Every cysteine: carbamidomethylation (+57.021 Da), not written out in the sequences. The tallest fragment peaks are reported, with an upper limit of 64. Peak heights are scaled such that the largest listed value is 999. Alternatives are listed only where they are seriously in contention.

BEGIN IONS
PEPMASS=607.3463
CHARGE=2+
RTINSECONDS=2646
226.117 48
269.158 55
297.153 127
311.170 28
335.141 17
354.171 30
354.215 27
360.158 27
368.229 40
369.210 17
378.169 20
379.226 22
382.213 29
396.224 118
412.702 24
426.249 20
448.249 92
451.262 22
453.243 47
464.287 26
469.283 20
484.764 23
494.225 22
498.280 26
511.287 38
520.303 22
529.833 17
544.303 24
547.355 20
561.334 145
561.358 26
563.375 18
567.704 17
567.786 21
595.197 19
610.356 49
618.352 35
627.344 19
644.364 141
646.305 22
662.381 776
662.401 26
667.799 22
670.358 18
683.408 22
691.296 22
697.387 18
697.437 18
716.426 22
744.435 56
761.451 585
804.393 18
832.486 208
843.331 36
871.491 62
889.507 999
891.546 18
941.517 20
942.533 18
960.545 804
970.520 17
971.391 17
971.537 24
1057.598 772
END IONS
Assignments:
| m/z | ion |
|---|---|
| 448.249 | y4 |
| 561.334 | y5 |
| 662.381 | y6 |
| 761.451 | y7 |
| 832.486 | y8 |
| 889.507 | y9 |
| 960.545 | y10 |
| 1057.598 | y11 |
| 453.243 | b6 |
| 544.303 | y5-NH3 |
| 871.491 | y9-H2O |
| 942.533 | y10-H2O |
| 520.303 | y11-H2O++ |
| 226.117 | internal PAG |
| 297.153 | internal PAGA |
| 396.224 | internal PAGAV |
Suggested sequence: GVPAGAVTLSVSR (very high)
Modifications: none | Mass error: -3.8 ppm | Share of listed intensity explained: 79% | Backbone bonds with an ion: 8 of 12 | Precursor neutral mass: 1212.678 Da | Stretches of unproven order: G1-V2, S10-R13

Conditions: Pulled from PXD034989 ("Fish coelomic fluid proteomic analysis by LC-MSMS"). The digesting enzyme was trypsin. Instrument: timsTOF Pro.